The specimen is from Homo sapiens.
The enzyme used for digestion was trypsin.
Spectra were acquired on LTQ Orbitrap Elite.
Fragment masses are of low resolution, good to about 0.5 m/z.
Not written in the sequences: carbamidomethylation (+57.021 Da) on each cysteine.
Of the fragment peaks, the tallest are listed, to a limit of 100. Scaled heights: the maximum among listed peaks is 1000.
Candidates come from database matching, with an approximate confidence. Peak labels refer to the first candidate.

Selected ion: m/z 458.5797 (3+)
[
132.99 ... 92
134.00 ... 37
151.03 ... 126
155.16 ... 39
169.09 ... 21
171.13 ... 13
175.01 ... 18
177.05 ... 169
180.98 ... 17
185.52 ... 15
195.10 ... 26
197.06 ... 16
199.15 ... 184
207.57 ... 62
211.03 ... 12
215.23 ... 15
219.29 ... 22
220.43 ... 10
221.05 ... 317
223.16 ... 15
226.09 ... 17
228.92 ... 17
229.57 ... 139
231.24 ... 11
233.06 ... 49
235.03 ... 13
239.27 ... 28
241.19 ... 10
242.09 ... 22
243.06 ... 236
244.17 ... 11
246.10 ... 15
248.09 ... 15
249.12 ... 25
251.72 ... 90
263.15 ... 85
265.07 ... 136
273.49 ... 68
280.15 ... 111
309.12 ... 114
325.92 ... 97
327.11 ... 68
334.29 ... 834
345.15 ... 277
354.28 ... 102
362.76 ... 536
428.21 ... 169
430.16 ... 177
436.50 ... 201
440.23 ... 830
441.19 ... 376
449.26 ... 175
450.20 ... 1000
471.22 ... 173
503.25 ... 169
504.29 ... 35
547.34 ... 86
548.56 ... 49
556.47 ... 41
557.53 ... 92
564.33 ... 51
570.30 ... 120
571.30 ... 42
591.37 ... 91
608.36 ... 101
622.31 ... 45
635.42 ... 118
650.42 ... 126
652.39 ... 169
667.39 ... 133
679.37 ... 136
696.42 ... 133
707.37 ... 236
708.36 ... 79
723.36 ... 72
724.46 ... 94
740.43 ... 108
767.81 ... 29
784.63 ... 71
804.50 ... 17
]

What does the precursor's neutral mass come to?
Multiplying (m/z − 1.00728) by 3 gives a neutral mass of 1372.717 Da.

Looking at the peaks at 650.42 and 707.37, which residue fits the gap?
Gap: 56.95 | Match: glycine (G) | Residue mass: 57.02

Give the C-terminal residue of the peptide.
Phenylalanine (F).

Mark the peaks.
263.15 is y2 +PF | 471.22 is y4 +AH | 570.30 is y5 +V | 667.39 is y6 +P | 334.29 is y6^2 | 724.46 is y7 +G | 362.76 is y7^2 | 436.50 is y8^2 +F | 557.53 is y10^2 +EI | 503.25 is b4 | 650.42 is b5 +F | 707.37 is b6 +G | 354.28 is b6^2 | 556.47 is b10^2 | 345.15 is b6-H2O^2 | 547.34 is b10-H2O^2 | 233.06 is a2 | 504.29 is b4 isotope | 571.30 is y5 isotope | 708.36 is b6 isotope

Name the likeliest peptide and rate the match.
IFEIFGPVAHPF, confident, 99%

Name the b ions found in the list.
b4, b5, b6 and b10.

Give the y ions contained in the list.
y2, y4, y5, y6, y7, y8 and y10.